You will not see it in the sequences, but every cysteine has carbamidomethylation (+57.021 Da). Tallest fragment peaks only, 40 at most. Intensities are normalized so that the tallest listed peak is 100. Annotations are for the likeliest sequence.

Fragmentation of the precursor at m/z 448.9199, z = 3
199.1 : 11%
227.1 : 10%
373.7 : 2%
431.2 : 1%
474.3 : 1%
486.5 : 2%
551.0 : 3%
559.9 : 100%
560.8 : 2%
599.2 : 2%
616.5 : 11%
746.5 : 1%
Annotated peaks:
y3 +WLR: 474.3
y7++: 486.5
y8++ +F: 559.9
y8+++: 373.7
y9++ +L: 616.5
b2 +LL: 227.1
y8-H2O++: 551.0
a2: 199.1
Likeliest peptide: LLFREPDWLR
P(correct): 90%
PTMs: none
Molecular formula: C64H97N17O15
Theoretical neutral mass: 1343.7350 Da
Error: +2.1 ppm
Matched intensity: 95%
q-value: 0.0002
Order taken from the database: R4-D7, W8-R10

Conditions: Source species: Mycobacterium tuberculosis variant bovis BCG. The sample: strain: BCG; material: membrane vesicles; extract: SDS-PAGE in-gel tryptic digest. Protease used: trypsin. What were the spectra measured on? LTQ Orbitrap Velos Pro. Expect fragment mass errors of up to 0.5 m/z.